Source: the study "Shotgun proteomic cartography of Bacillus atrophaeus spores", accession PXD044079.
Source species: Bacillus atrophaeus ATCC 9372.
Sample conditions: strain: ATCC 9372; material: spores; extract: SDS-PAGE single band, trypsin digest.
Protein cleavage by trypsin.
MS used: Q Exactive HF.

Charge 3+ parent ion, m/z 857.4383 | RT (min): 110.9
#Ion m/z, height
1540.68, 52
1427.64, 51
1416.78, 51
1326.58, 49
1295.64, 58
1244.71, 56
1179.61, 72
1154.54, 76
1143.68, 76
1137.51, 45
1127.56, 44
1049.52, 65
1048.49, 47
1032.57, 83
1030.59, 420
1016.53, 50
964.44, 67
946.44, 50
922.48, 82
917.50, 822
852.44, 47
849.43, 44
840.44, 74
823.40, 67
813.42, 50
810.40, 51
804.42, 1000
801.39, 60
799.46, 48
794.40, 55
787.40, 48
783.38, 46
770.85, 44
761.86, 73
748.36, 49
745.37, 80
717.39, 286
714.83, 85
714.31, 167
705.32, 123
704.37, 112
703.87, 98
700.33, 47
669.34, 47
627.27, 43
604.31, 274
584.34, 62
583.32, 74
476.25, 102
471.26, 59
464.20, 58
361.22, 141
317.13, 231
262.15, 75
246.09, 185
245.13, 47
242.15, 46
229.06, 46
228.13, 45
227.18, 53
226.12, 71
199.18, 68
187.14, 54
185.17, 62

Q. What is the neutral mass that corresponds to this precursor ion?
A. Mass (neutral) 2569.293 Da, computed as (m/z − 1.00728) × 3.

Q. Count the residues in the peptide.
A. A total of 23 residues.

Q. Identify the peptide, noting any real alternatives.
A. MNAFYNKEGVGDTLLISLQDVSR
P(correct): 99%

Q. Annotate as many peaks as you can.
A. 199.18 [LL-CO internal] | 227.18 [LL internal] | 229.06 [b2-NH3+] | 242.15 [LQ internal] | 245.13 [y2-NH3+] | 246.09 [b2+] | 262.15 [y2+] | 317.13 [b3+] | 361.22 [y3+] | 464.20 [b4+] | 476.25 [y4+] | 604.31 [y5+] | 627.27 [b5+] | 705.32 [b13-H2O++] | 714.31 [b13++] | 717.39 [y6+] | 761.86 [b14-H2O++] | 770.85 [b14++] | 787.40 [y7-NH3+] | 804.42 [y7+] | 917.50 [y8+] | 1030.59 [y9+] | 1137.51 [b10-NH3+] | 1143.68 [y10+] | 1154.54 [b10+] | 1244.71 [y11+] | 1326.58 [b12+] | 1416.78 [y13+] | 1427.64 [b13+]

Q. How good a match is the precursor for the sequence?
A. Calculated m/z 857.4355 implies an error of +3.3 ppm.

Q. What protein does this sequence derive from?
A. tRNA-binding domain-containing protein (BATR1942_12715, A0ABM5LZX0), residues 1 to 23.

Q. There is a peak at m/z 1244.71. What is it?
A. The ion y11+ accounts for m/z 1244.71: the last 11 residues (TLLISLQDVSR), charge 1+.